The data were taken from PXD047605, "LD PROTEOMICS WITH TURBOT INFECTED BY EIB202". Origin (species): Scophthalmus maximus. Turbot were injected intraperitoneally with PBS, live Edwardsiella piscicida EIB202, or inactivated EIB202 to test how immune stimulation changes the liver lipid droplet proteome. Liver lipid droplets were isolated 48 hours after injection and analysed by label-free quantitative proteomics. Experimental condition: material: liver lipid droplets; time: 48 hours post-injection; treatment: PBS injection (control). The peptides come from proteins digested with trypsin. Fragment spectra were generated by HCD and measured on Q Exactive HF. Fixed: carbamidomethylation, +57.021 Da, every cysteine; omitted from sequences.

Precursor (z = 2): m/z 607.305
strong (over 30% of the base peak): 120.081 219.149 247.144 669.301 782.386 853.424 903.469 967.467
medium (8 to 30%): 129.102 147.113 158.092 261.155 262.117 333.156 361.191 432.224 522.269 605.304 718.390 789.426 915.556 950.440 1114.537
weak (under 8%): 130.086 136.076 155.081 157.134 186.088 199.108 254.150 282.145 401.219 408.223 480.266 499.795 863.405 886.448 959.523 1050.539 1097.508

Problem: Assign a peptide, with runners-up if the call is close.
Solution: VFNAIM[+15.9949]NFNK (almost certain, 99%)

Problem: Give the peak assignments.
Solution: 120.081 imm F, 129.102 y1-18, 130.086 y1-17, 147.113 y1, 158.092 internal NA-28, 186.088 internal NA, 219.149 a2, 247.144 b2, 261.155 y2, 262.117 internal FN, 333.156 internal FNA, 361.191 b3, 408.223 y3, 432.224 b4, 522.269 y4, 605.304 y5-64, 669.301 y5, 718.390 y6-64, 782.386 y6, 789.426 y7-64, 853.424 y7, 903.469 y8-64, 950.440 y8-17, 967.467 y8, 1050.539 y9-64, 1097.508 y9-17, 1114.537 y9

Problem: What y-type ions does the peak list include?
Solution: y1, y2, y3, y4, y5, y6, y7, y8 and y9.

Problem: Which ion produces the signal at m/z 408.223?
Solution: At m/z 408.223: y3, corresponding to the last 3 residues (FNK), charge 1+.

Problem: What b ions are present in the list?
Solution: b2, b3 and b4.